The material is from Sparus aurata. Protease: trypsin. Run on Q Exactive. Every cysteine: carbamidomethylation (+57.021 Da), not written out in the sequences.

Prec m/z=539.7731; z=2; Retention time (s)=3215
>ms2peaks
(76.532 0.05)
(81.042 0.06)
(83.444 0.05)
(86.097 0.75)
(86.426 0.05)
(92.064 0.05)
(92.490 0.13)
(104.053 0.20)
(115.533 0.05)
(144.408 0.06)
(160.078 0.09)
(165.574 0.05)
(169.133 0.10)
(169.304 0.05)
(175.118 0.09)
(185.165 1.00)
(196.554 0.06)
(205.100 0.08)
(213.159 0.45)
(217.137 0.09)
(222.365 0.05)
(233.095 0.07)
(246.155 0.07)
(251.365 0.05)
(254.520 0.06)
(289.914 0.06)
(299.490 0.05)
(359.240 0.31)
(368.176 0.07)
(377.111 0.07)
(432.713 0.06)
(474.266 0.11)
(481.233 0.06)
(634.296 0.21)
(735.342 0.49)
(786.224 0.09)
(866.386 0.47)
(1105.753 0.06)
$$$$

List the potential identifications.
VLMTCDLAR - high

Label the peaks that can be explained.
86.097 L/I immonium; 104.053 M immonium; 175.118 y1; 185.165 a2; 205.100 int. MT-CO; 213.159 b2; 233.095 int. MT; 246.155 y2; 359.240 y3; 368.176 y6^2; 377.111 int. TCD; 474.266 y4; 481.233 y8-H2O^2; 634.296 y5; 735.342 y6; 866.386 y7